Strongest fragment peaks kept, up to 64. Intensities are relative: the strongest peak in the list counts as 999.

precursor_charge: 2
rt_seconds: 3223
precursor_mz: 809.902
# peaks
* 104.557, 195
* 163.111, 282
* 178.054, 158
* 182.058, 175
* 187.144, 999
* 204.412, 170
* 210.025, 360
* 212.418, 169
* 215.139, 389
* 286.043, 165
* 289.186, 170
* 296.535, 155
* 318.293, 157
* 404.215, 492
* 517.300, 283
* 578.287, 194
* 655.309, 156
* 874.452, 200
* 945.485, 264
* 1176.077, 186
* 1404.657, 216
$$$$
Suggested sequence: TIAEC[Carbamidomethyl]VADELIN[Deamidated]AAK - 0.90
Elemental formula: C68H115N17O26S
Theoretical neutral mass: 1617.7920 Da
Precursor neutral mass: 1617.789 Da
Peaks accounted for: 187.144 (a_2+), 215.139 (b_2+), 289.186 (y_3+), 404.215 (y_4+), 517.300 (y_5+), 874.452 (y_8+), 945.485 (y_9+), 1404.657 (y_13+)

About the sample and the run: Proteolysis: trypsin. Measured on Q Exactive (HCD).